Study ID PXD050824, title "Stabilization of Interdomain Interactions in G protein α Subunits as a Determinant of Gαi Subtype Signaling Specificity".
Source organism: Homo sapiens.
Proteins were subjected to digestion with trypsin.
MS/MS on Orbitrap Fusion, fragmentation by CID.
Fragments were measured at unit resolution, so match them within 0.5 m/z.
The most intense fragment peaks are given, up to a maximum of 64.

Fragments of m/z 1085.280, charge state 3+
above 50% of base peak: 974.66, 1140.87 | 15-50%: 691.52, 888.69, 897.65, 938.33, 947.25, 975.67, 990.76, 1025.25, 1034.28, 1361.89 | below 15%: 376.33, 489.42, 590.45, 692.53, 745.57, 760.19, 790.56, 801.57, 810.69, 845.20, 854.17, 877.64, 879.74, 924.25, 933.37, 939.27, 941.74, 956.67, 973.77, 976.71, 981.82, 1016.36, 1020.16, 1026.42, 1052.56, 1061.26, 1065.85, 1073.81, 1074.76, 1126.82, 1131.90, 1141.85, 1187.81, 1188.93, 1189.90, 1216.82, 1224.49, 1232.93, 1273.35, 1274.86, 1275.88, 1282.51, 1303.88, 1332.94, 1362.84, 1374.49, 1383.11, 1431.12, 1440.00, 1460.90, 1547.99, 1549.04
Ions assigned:
  376.33 y(1)
  489.42 y(2)
  590.45 y(3)
  691.52 y(4)
  692.53 y(4)+i
  745.57 b(3)
  760.19 b(10)(2+)
  790.56 y(5)
  810.69 b(11)(2+)
  854.17 b(12)(2+)
  877.64 y(6)
  888.69 b(13)-H2O(2+)
  897.65 b(13)(2+)
  938.33 b(14)-H2O(2+)
  941.74 b(5)
  947.25 b(14)(2+)
  956.67 y(7)-H2O
  974.66 y(7)
  975.67 y(7)+i
  990.76 b(15)(2+)
  1025.25 b(16)-H2O(2+)
  1034.28 b(16)(2+)
  1074.76 b(17)-H2O(2+) or y(19)-H2O(2+)
  1140.87 b(18)(2+)
  1187.81 y(9)
  1188.93 y(9)+i
  1216.82 b(7)
  1232.93 b(20)(2+)
  1273.35 b(21)-H2O(2+)
  1274.86 y(10)
  1282.51 b(21)(2+)
  1303.88 b(8)
  1332.94 b(22)(2+)
  1361.89 y(11)
  1362.84 y(11)+i
  1431.12 b(24)-H2O(2+)
  1440.00 b(24)(2+)
  1460.90 y(12)
  1547.99 y(13)
  1549.04 y(13)+i
Putative IDs:
1. (tmt)-GK(tmt)TPVFQSSQTSSVSSVNPSVTTIK(tmt): 99%
Molecular formula: C134[13C]12H244N33[15N]3O46
Calculated monoisotopic mass: 3252.8174 Da
Share of listed intensity explained: 86%
Protein: Golgin subfamily A member 5 (GOLGA5, Q8TBA6)
Position in protein: 145-169
Observed mass: 3252.818 Da
Residues whose order the peaks leave open: G1-T3, P4-V5, F6-Q7, S9-Q10, V17-N18